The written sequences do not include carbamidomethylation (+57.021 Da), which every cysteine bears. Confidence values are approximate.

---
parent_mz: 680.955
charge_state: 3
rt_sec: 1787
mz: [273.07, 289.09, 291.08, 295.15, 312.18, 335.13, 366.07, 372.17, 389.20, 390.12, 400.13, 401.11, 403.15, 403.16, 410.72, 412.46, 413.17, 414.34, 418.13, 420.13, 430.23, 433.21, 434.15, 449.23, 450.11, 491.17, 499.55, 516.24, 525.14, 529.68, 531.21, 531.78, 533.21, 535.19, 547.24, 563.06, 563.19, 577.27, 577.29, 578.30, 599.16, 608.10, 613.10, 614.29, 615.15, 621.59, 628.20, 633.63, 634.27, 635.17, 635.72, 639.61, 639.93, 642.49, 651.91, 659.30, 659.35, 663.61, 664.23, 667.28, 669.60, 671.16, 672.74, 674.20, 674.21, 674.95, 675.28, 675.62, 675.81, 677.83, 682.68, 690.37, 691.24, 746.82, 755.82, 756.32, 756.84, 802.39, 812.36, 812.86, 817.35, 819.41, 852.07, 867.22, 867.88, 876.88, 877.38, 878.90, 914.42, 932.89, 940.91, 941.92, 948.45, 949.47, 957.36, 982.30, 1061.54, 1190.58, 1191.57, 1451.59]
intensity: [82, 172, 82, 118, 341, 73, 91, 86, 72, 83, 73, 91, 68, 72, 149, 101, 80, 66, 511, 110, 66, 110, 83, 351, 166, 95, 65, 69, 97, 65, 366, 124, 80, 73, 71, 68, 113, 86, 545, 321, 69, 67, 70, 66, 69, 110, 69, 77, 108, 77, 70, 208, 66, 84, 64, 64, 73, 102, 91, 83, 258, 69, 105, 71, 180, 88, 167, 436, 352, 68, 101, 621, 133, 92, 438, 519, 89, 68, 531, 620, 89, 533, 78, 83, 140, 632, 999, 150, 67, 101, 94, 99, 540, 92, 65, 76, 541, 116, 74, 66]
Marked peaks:
* 312.18 = y2
* 449.23 = y3
* 577.29 = y4
* 690.37 = y5
* 819.41 = y6
* 948.45 = y7
* 1061.54 = y8
* 1190.58 = y9
* 675.81 = y10 2+
* 755.82 = y11 2+
* 812.36 = y12 2+
* 876.88 = y13 2+
* 940.91 = y14 2+
* 289.09 = b2
* 418.13 = b3
* 531.21 = b4
* 691.24 = b5
* 295.15 = y2-NH3
* 802.39 = y6-NH3
* 667.28 = y10-NH3 2+
* 746.82 = y11-H2O 2+
* 867.88 = y13-H2O 2+
* 400.13 = b3-H2O
* 401.11 = b3-NH3
* 674.21 = b5-NH3
* 674.95 = parent-H2O 3+
* 675.28 = parent-NH3 3+
* 403.16 = int ELC
* 434.15 = int LCC
* 450.11 = int CCE
* 563.19 = int ELCC
* 756.32 = y11 2+ M+1
* 812.86 = y12 2+ M+1
* 877.38 = y13 2+ M+1
Match: CQELCCELEELQHHR
Conf.: very high, 99%
PTMs: only the fixed ones; Elemental formula: C81H129N27O29S3; Bonds covered: 13 of 14; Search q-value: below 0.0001; Neutral mass: 2039.843 Da; Order not shown by the fragments: H14-R15

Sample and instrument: Sample details: organism: Macaca fascicularis; material: sperm. Protein digestion was performed with trypsin. Data acquired on timsTOF Pro.